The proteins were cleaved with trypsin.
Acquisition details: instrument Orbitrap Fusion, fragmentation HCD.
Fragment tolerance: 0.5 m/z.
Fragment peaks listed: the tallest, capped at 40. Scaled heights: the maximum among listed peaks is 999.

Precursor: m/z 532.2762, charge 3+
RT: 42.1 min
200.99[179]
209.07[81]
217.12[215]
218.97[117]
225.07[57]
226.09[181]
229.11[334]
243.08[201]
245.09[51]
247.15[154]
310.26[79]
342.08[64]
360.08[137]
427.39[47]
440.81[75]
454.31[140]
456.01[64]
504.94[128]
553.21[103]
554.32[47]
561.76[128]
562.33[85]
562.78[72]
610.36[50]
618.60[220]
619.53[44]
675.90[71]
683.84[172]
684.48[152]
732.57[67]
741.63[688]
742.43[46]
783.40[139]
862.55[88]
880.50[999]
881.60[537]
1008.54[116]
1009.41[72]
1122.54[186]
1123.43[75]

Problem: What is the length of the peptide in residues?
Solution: 14 residues long.

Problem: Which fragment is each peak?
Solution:
ion	m/z
a2	200.99
b2	229.11
y2	310.26
b3	360.08
y8++	440.81
y4	454.31
y9++	504.94
y5	553.21
y5 isotope	554.32
y10++	561.76
y11++	618.60
y12++	683.84
y13-H2O++	732.57
y13++	741.63
y7	783.40
y8	880.50
y8 isotope	881.60
y9	1008.54
y9 isotope	1009.41
y10	1122.54
y10 isotope	1123.43

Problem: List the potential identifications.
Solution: LDMINKPTEVGSYK
ID confidence: secure, 99%

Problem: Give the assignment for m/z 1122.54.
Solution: m/z 1122.54 is identified as y10, representing the last 10 residues (NKPTEVGSYK), charge 1+.

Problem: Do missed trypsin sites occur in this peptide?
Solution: The peptide contains none.

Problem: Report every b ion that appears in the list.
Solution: b2 and b3.